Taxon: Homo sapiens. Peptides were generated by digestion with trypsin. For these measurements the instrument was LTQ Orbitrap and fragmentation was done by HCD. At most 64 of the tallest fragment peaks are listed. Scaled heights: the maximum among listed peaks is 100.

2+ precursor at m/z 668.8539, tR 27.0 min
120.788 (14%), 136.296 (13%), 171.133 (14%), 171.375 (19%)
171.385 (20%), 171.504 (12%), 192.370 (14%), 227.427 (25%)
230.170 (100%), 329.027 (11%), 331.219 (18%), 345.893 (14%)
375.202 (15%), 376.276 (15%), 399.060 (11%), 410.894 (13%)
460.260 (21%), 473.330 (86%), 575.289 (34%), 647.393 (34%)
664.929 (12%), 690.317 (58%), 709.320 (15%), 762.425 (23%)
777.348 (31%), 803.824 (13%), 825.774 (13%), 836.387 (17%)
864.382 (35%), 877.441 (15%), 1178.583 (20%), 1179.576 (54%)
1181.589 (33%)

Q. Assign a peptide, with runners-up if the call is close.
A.
* [+229.1629]-TEDDSSPK[+229.1629] [0.99]

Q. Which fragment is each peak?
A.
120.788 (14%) ?, 136.296 (13%) ?, 171.133 (14%) ?, 171.375 (19%) ?
171.385 (20%) ?, 171.504 (12%) ?, 192.370 (14%) ?, 227.427 (25%) ?
230.170 (100%) intact tag, 329.027 (11%) ?, 331.219 (18%) b1, 345.893 (14%) ?
375.202 (15%) ?, 376.276 (15%) y1, 399.060 (11%) ?, 410.894 (13%) ?
460.260 (21%) b2, 473.330 (86%) y2, 575.289 (34%) b3, 647.393 (34%) y4
664.929 (12%) ?, 690.317 (58%) b4, 709.320 (15%) ?, 762.425 (23%) y5
777.348 (31%) b5, 803.824 (13%) ?, 825.774 (13%) ?, 836.387 (17%) a6
864.382 (35%) b6, 877.441 (15%) y6, 1178.583 (20%) ?, 1179.576 (54%) ?
1181.589 (33%) ?

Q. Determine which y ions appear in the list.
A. y1, y2, y4, y5 and y6.

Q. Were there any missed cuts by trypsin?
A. It has none.

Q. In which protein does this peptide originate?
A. Monocarboxylate transporter 2 (SLC16A7, O60669), residues 214 to 221.

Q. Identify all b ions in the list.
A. b1, b2, b3, b4, b5 and b6.